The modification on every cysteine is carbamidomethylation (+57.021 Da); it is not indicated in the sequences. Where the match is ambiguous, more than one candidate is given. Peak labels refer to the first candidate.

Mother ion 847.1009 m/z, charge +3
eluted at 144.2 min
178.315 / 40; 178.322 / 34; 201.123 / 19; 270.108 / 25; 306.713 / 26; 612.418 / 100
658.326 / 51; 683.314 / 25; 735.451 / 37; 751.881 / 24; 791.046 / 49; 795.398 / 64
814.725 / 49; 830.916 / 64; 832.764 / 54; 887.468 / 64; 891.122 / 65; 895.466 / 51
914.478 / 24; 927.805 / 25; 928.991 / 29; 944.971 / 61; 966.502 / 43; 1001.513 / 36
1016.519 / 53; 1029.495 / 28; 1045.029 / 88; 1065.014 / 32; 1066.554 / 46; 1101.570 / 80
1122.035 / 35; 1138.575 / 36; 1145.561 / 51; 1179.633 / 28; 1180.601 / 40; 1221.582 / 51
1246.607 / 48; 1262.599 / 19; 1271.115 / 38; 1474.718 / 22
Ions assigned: 612.418 [y5], 306.713 [y5²⁺], 887.468 [y7], 1016.519 [y8], 1145.561 [y9], 1246.607 [y10], 1474.718 [y12], 928.991 [y16²⁺], 683.314 [b5], 895.466 [b7], 966.502 [b8], 1180.601 [b10]
Leading candidate: (carb)-PYEHILVAVDLTEECDPVIKR
Estimated probability: 55%
Precursor neutral mass: 2538.281 Da

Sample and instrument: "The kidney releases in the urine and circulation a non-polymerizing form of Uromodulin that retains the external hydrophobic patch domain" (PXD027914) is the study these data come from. The proteins underwent trypsin digestion. Fragmentation was carried out by HCD.